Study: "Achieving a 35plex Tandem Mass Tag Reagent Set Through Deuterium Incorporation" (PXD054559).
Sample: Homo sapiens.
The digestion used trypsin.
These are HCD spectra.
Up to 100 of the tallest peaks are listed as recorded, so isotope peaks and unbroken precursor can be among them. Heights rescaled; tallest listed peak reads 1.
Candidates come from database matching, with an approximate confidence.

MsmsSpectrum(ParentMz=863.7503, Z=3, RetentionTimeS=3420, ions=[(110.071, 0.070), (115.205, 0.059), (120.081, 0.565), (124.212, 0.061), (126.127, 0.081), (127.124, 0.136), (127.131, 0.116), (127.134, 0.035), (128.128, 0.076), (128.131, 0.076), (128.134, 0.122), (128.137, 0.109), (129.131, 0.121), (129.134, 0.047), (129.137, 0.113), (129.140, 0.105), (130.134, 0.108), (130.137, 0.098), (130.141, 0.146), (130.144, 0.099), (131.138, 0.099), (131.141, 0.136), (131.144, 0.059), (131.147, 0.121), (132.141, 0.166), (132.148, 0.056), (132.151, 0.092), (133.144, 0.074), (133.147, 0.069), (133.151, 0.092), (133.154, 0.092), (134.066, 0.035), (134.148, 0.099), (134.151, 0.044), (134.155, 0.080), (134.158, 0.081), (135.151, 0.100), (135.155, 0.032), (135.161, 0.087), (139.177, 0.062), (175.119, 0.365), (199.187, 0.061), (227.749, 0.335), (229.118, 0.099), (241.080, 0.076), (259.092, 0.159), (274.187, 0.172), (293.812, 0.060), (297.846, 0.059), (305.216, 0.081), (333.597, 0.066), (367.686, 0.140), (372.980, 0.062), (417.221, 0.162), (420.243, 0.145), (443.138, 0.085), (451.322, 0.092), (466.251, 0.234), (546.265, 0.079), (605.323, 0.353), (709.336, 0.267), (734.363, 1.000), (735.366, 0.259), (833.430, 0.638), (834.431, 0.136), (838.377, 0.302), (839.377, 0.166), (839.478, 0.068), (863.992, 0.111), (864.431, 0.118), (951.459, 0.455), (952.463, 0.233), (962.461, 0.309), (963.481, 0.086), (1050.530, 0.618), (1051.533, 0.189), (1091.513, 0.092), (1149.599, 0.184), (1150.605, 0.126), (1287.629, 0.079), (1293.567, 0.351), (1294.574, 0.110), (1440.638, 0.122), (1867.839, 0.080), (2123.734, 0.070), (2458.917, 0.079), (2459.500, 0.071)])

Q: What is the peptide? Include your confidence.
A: [TMTpro]-DGQEVEESDFVVLENEGPHR
Estimated probability: 99%
Other contenders: -

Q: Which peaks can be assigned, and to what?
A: 110.071 immonium H; 120.081 immonium F; 126.127 tag reporter; 127.124 tag reporter; 127.131 tag reporter; 127.134 tag reporter; 128.128 tag reporter; 128.131 tag reporter; 128.134 tag reporter; 128.137 tag reporter; 129.131 tag reporter; 129.134 tag reporter; 129.137 tag reporter; 129.140 tag reporter; 130.134 tag reporter; 130.137 tag reporter; 130.141 tag reporter; 130.144 tag reporter; 131.138 tag reporter; 131.141 tag reporter; 131.144 tag reporter; 131.147 tag reporter; 132.141 tag reporter; 132.148 tag reporter; 132.151 tag reporter; 133.144 tag reporter; 133.147 tag reporter; 133.151 tag reporter; 133.154 tag reporter; 134.148 tag reporter; 134.151 tag reporter; 134.155 tag reporter; 134.158 tag reporter; 135.151 tag reporter; 135.155 tag reporter; 135.161 tag reporter; 175.119 y1; 229.118 EV internal; 241.080 EE-H2O internal; 259.092 EE internal; 305.216 cleaved tag; 420.243 b1; 466.251 y4; 605.323 b3; 709.336 y6; 734.363 b4; 735.366 b4 iso1; 833.430 b5; 834.431 b5 iso1; 838.377 y7; 839.377 y7 iso1; 951.459 y8; 952.463 y8 iso1; 1050.530 y9; 1051.533 y9 iso1; 1091.513 b7; 1149.599 y10; 1150.605 y10 iso1; 1293.567 b9; 1294.574 b9 iso1; 1440.638 b10

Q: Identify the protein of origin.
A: Obscurin-like protein 1 (OBSL1, O75147), residues 843 to 862.

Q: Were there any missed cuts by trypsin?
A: Count: 0.

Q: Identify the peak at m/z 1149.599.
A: Ion y10 is the peak at m/z 1149.599: the last 10 residues (VVLENEGPHR), charge 1+.

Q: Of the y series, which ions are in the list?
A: y1, y4, y6, y7, y8, y9 and y10.